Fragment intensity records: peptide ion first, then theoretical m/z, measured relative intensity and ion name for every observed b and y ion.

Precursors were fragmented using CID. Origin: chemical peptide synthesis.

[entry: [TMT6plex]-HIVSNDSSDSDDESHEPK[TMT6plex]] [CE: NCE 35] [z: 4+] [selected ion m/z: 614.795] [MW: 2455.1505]
#Mass | norm. int. | ion
240.660 | 20 | b(2)^2+
276.159 | 100 | y(5)^3+
290.194 | 160 | b(3)^2+
333.710 | 90 | b(4)^2+
367.229 | 180 | b(1)
370.219 | 30 | y(4)^2+
376.276 | 30 | y(1)
390.732 | 90 | b(5)^2+
413.735 | 60 | y(5)^2+
424.868 | 10 | y(9)^3+
448.245 | 380 | b(6)^2+
473.328 | 380 | y(2)
478.256 | 80 | y(6)^2+
480.313 | 330 | b(2)
491.761 | 200 | b(7)^2+
492.221 | 120 | y(11)^3+
521.232 | 30 | y(12)^3+
535.277 | 30 | b(8)^2+
535.769 | 90 | y(7)^2+
579.382 | 509 | b(3)
592.791 | 240 | b(9)^2+
597.589 | 80 | y(14)^3+
602.371 | 90 | y(3)
626.599 | 80 | y(15)^3+
636.799 | 390 | y(9)^2+
659.622 | 50 | y(16)^3+
661.950 | 80 | b(16)^3+
666.414 | 110 | b(4)
694.312 | 619 | y(10)^2+
697.317 | 20 | y(17)^3+
737.828 | 999 | y(11)^2+
739.430 | 170 | y(4)
751.334 | 50 | b(12)^2+
780.457 | 90 | b(5)
781.344 | 819 | y(12)^2+
815.855 | 20 | b(13)^2+
838.858 | 430 | y(13)^2+
895.484 | 110 | b(6)
939.395 | 400 | y(15)^2+
955.505 | 10 | y(6)
982.516 | 10 | b(7)

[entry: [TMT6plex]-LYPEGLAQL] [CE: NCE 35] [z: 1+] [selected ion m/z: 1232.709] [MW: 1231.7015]
#Mass | norm. int. | ion
343.254 | 10 | b(1)
506.318 | 230 | b(2)
603.370 | 20 | b(3)
630.346 | 40 | y(6)
727.398 | 260 | y(7)
732.413 | 190 | b(4)
789.434 | 130 | b(5)
890.462 | 220 | y(8)
902.518 | 340 | b(6)
973.556 | 400 | b(7)
1101.614 | 999 | b(8)

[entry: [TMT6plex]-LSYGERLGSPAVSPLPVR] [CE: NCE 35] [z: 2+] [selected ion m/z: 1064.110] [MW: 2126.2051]
#Mass | norm. int. | ion
343.254 | 191 | b(1)
371.240 | 64 | y(3)
430.286 | 106 | b(2)
468.287 | 42 | y(9)^2+
511.803 | 42 | y(10)^2+
540.314 | 42 | y(11)^2+
581.377 | 170 | y(5)
593.350 | 128 | b(3)
645.356 | 64 | b(10)^2+
650.371 | 213 | b(4)
668.409 | 255 | y(6)
674.907 | 425 | y(13)^2+
680.875 | 42 | b(11)^2+
730.409 | 128 | b(12)^2+
767.477 | 64 | y(7)
773.925 | 298 | b(13)^2+
779.414 | 659 | b(5)
822.451 | 170 | b(14)^2+
849.470 | 170 | y(16)^2+
878.993 | 680 | b(15)^2+
892.986 | 595 | y(17)^2+
927.520 | 234 | b(16)^2+
935.567 | 893 | y(9)
977.054 | 510 | b(17)^2+
1022.599 | 128 | y(10)
1048.599 | 255 | b(7)
1079.621 | 340 | y(11)
1105.620 | 106 | b(8)
1192.652 | 999 | b(9)
1289.705 | 64 | b(10)
1348.806 | 468 | y(13)
1360.742 | 85 | b(11)
1459.811 | 255 | b(12)
1477.849 | 128 | y(14)
1534.870 | 21 | y(15)
1546.843 | 404 | b(13)
1643.895 | 42 | b(14)
1697.933 | 42 | y(16)
1756.979 | 553 | b(15)
1784.965 | 21 | y(17)
1953.101 | 468 | b(17)

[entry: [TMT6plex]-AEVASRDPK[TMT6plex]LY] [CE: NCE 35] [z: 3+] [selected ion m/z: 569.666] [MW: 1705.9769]
#Mass | norm. int. | ion
182.081 | 20 | y(1)
295.165 | 20 | y(2)
301.207 | 40 | b(1)
375.242 | 20 | y(4)^2+
422.248 | 130 | b(6)^2+
430.250 | 170 | b(2)
479.761 | 999 | b(7)^2+
510.806 | 30 | y(6)^2+
528.288 | 20 | b(8)^2+
529.318 | 110 | b(3)
554.322 | 100 | y(7)^2+
589.840 | 20 | y(8)^2+
600.355 | 120 | b(4)
639.374 | 280 | y(9)^2+
652.423 | 30 | y(3)
687.387 | 60 | b(5)
703.896 | 150 | y(10)^2+
706.917 | 10 | b(9)^2+
749.476 | 599 | y(4)
763.459 | 40 | b(10)^2+
843.489 | 20 | b(6)
864.503 | 60 | y(5)
958.516 | 70 | b(7)